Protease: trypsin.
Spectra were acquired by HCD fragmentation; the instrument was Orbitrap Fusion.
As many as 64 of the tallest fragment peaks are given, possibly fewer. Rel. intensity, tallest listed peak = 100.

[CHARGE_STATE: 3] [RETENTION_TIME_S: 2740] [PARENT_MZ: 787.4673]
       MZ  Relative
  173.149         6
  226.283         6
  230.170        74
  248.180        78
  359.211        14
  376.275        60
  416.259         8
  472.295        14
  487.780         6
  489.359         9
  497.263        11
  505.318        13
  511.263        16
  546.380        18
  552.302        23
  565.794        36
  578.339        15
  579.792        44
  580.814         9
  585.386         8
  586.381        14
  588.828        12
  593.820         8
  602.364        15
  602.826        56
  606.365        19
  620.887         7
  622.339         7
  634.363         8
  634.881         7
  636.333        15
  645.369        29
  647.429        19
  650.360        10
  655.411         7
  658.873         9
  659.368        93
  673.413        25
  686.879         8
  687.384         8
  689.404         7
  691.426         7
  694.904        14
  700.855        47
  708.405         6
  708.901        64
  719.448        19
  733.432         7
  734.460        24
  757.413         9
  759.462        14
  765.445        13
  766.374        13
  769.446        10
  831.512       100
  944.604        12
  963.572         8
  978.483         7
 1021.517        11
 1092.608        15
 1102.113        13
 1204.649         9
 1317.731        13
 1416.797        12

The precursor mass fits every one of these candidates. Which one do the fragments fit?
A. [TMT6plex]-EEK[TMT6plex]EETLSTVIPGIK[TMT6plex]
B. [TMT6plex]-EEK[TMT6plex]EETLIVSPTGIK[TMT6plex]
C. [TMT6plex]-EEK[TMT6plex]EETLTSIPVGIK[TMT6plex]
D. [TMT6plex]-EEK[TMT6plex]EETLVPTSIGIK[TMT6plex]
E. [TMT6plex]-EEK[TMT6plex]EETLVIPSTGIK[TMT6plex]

E, sequence [TMT6plex]-EEK[TMT6plex]EETLVIPSTGIK[TMT6plex]. The b and y ions that match come to 10 for A, 14 for B, 10 for C, 13 for D and 18 for E.

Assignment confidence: 99%
Annotated peaks: 831.512 (y6); 659.368 (b7 2+); 230.170 (whole tag); 708.901 (b8 2+); 376.275 (y1); 602.826 (b6 2+); 734.460 (y5); 552.302 (b5 2+); 647.429 (y4); 546.380 (y3); 359.211 (b1); 1317.731 (b7); 765.445 (b9 2+); 1416.797 (b8); 944.604 (y7); 650.360 (b7-H2O 2+); 1204.649 (b6); 489.359 (y2); 593.820 (b6-H2O 2+); 416.259 (y6 2+); 620.887 (y10-NH3 2+); 487.780 (b4 2+)